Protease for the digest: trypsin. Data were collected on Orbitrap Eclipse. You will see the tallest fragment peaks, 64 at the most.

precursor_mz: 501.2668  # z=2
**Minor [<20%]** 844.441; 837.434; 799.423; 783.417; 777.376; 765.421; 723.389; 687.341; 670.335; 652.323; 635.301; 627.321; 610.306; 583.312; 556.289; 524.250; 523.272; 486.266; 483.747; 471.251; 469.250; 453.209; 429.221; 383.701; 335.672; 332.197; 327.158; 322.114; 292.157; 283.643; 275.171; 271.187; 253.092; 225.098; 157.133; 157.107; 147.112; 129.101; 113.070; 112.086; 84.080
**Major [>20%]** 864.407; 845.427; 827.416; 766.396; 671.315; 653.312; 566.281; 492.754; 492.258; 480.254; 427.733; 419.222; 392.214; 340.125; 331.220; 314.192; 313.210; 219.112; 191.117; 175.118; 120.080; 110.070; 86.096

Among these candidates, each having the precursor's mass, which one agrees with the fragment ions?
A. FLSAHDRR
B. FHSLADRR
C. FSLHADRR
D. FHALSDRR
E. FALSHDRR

E; FALSHDRR.

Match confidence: 99%
Identified fragments:
  175.118 y1
  331.220 y2
  292.157 y4++
  670.335 y5
  335.672 y5++
  783.417 y6
  392.214 y6++
  427.733 y7++
  219.112 b2
  332.197 b3
  556.289 b5
  671.315 b6
  827.416 b7
  157.107 y1-H2O
  313.210 y2-H2O
  429.221 y3-NH3
  566.281 y4-NH3
  283.643 y4-NH3++
  652.323 y5-H2O
  766.396 y6-NH3
  383.701 y6-NH3++
  837.434 y7-NH3
  327.158 b6-H2O++
  191.117 a2
  799.423 a7
  492.258 parent-H2O++
  492.754 parent-NH3++
  225.098 int. SH
  253.092 int. HD
  322.114 int. SHD-H2O
  340.125 int. SHD
  453.209 int. LSHD
  86.096 immonium L/I
  110.070 immonium H
  112.086 immonium R-NH3
  120.080 immonium F